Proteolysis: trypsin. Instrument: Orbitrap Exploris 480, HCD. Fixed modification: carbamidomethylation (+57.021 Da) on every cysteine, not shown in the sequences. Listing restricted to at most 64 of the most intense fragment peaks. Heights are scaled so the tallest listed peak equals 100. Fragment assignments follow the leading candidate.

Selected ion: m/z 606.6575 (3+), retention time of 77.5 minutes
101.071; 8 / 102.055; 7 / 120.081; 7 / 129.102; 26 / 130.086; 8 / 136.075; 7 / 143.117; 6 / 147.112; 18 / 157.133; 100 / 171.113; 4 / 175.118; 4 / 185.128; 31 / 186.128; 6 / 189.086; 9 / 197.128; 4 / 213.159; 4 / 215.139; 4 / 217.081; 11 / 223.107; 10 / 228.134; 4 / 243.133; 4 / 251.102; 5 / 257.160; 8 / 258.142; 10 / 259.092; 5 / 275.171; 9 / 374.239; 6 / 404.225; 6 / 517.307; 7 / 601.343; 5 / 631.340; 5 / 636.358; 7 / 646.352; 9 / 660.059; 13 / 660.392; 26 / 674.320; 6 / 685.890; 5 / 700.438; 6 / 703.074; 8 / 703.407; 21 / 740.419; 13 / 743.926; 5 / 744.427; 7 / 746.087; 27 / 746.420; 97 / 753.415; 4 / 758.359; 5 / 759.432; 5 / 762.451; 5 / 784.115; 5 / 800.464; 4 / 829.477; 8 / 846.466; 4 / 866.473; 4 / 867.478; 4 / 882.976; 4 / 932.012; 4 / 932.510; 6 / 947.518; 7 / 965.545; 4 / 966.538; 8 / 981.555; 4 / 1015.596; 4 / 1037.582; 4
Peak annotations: y1 +R = 175.12, y4 +ASA = 404.23, y5 +I = 517.31, y6 +E = 646.35, y7 +L = 759.43, y8 +S = 846.47, y9 +T = 947.52, b2 +TD = 217.08, b7 = 758.36, a2 = 189.09, E immonium = 102.06
Peptide call: TDGKENLLTSLEIASAR (strong)
Chemical formula: C76H132N22O29
Theoretical neutral mass: 1816.9531 Da
Share of listed intensity explained: 11%
Cleavages seen: 9 of 16
Observed mass: 1816.951 Da
Stretches of unproven order: T1-D2, G3-L7, A14-A16